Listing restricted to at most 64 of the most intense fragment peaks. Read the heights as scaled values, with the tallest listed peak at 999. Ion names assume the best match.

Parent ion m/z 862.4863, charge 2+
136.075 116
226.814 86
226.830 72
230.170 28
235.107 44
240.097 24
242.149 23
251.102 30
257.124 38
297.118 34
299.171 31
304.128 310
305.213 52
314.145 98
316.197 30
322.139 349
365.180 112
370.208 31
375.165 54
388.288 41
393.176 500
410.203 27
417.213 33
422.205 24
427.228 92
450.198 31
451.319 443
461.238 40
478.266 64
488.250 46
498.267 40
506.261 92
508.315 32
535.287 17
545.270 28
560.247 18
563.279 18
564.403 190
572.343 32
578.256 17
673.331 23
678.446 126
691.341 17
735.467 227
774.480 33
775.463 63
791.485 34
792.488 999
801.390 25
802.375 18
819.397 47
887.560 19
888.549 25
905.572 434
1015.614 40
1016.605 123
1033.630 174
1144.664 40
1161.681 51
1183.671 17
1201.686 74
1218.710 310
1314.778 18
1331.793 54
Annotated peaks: 451.319: y1 +K(tmtpro); 564.403: y2 +L; 678.446: y3 +N; 735.467: y4 +G; 792.488: y5 +G; 905.572: y6 +I; 1033.630: y7 +Q; 1161.681: y8 +Q; 1218.710: y9 +G; 1331.793: y10 +I; 322.139: b3 +ASY; 393.176: b4 +A; 506.261: b5 +I; 563.279: b6 +G; 691.341: b7 +Q; 819.397: b8 +Q; 775.463: y5-NH3; 888.549: y6-NH3; 1016.605: y7-NH3; 1144.664: y8-NH3; 1201.686: y9-NH3; 1314.778: y10-NH3; 304.128: b3-H2O; 375.165: b4-H2O; 488.250: b5-H2O; 545.270: b6-H2O; 673.331: b7-H2O; 801.390: b8-H2O; 802.375: b8-NH3; 365.180: a4; 478.266: a5; 535.287: a6; 235.107: internal-YA; 242.149: internal-QI; 251.102: internal-SY; 257.124: internal-QQ; 299.171: internal-IGQ; 314.145: internal-GQQ; 370.208: internal-QQI; 427.228: internal-IGQQ; 136.075: immonium Y; 305.213: whole tag
Ranked matches:
  ASYAIGQQIGGNLK(tmtpro): 98%
PTMs: a TMTpro tag on K14 | Bonds covered: 11 of 13 | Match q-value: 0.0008 | Source protein: Peptidyl-prolyl cis-trans isomerase (fkpA, Q6MK44) | Protein's organism: Bdellovibrio bacteriovorus | Precursor neutral mass: 1722.958 Da

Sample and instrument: The peptides result from digestion with trypsin. Instrument | Orbitrap Fusion Lumos.